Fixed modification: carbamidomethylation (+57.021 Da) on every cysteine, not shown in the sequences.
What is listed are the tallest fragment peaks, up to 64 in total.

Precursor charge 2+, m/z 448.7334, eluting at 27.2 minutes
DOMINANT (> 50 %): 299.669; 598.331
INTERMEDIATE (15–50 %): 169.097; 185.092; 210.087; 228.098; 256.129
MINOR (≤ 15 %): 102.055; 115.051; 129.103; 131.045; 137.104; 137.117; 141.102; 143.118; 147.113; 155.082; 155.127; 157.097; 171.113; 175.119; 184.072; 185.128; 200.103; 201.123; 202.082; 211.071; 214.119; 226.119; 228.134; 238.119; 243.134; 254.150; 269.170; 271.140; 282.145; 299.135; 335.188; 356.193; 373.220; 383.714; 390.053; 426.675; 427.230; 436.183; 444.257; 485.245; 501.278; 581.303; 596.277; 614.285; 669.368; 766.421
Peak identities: 131.045 [b1], 141.102 [int(PA-CO)], 155.082 [int(PG)], 169.097 [int(PA)], 175.119 [y1], 200.103 [a2], 210.087 [b2-H2O], 214.119 [y4-NH3 2+], 226.119 [int(APG)], 228.098 [b2], 271.140 [a3], 299.135 [b3], 299.669 [y6 2+], 335.188 [y7 2+], 356.193 [y3-NH3], 373.220 [y3], 383.714 [y8 2+], 427.230 [y4-NH3], 444.257 [y4], 501.278 [y5], 581.303 [y6-NH3], 598.331 [y6], 669.368 [y7], 766.421 [y8]
First choice: (carb)-SPAPGAPTR
P(correct): 0.99
Also possible: none close
Mods: carbamylation on the N-terminus
Calculated monoisotopic mass: 895.4512 Da
Precursor mass error: +1.2 ppm
Order not fixed by the main ion series: P7-T8

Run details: The sample was taken from Homo sapiens. The sample: material: cells; strain: 143B.TK- and its rho0 derivative (mixed); method: SILAC labelling, Q Exactive; silac mix: rho0 cells versus parental 143B.TK- cells. The proteins underwent trypsin digestion. Which fragmentation method? HCD.